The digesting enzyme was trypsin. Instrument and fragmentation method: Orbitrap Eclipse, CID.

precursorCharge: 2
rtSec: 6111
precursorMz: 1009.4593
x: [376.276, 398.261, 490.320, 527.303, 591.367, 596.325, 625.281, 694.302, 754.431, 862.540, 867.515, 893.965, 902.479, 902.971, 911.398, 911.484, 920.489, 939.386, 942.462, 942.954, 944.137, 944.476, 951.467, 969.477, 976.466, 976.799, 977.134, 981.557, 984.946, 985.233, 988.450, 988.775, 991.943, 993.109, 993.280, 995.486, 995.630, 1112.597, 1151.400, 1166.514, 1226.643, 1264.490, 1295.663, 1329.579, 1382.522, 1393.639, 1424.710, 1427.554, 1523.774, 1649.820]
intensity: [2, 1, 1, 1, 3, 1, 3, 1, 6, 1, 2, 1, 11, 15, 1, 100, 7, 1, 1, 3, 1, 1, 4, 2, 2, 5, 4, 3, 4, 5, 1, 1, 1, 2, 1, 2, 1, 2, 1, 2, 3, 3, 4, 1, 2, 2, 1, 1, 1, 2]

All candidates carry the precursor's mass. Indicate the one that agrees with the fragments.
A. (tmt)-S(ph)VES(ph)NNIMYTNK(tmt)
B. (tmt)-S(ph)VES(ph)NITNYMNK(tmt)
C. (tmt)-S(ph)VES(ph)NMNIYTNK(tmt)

It is C, (tmt)-S(ph)VES(ph)NMNIYTNK(tmt). In terms of matched b and y ions, the counts are 10 for A, 6 for B and 13 for C.

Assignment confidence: 99%
Matched peaks: y1 at 376.276 | b2-H3PO4 at 398.261 | y2 at 490.320 | b3-H3PO4 at 527.303 | y3 at 591.367 | b3 at 625.281 | b4-H3PO4 at 694.302 | y4 at 754.431 | y5 at 867.515 | b6-H3PO4 at 939.386 | y6 at 981.557 | y7 at 1112.597 | b7 at 1151.400 | b8-H3PO4 at 1166.514 | y8 at 1226.643 | b8 at 1264.490 | y9-H3PO4 at 1295.663 | b9-H3PO4 at 1329.579 | y9 at 1393.639 | y10-H3PO4 at 1424.710 | b9 at 1427.554 | y11-H3PO4 at 1523.774